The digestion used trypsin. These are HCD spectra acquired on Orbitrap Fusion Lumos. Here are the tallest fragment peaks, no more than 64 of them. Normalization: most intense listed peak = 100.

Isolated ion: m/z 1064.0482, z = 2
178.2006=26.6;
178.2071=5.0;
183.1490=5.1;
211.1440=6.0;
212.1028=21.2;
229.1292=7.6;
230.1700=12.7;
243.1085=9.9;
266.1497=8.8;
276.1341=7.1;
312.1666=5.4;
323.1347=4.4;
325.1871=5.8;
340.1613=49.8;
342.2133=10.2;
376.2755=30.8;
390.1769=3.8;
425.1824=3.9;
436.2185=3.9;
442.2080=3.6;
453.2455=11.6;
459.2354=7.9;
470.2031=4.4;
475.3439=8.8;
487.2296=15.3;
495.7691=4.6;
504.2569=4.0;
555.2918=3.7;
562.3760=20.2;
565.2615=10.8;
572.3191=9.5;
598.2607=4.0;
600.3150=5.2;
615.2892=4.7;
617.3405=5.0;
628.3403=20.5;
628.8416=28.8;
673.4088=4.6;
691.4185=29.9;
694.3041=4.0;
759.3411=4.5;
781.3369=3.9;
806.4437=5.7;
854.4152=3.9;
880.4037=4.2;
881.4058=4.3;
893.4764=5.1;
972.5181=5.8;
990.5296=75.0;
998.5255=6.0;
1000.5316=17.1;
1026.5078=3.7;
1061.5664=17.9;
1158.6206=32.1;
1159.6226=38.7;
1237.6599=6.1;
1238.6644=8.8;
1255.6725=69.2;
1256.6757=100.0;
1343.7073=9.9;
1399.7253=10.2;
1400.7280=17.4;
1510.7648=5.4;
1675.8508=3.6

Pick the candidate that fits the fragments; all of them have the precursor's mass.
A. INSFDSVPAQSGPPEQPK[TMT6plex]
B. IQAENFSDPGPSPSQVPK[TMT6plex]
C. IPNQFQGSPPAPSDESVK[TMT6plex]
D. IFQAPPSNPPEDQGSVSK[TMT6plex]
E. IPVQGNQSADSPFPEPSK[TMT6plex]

Select C (IPNQFQGSPPAPSDESVK[TMT6plex]). Series b and y, matched ions: 1 for A, 1 for B, 16 for C, 2 for D and 2 for E.

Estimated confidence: 99%
Ion assignments:
mz,ion
183.1490,a2
211.1440,b2
212.1028,int PN
230.1700,whole tag
243.1085,int NQ
266.1497,int PPA
276.1341,int QF
325.1871,b3
340.1613,int PNQ
376.2755,y1
390.1769,int NQF
436.2185,b4-17
453.2455,b4
475.3439,y2
487.2296,int PNQF
562.3760,y3
565.2615,int PPAPSD
572.3191,a5
600.3150,b5
615.2892,int PNQFQ
628.3403,y10^2
628.8416,y10^2+i
673.4088,y4-18
691.4185,y4
806.4437,y5
854.4152,b8-18
893.4764,y6
972.5181,y7-18
990.5296,y7
1061.5664,y8
1158.6206,y9
1159.6226,y9+i
1237.6599,y10-18
1238.6644,y10-18+i
1255.6725,y10
1256.6757,y10+i
1399.7253,y12
1510.7648,y13-17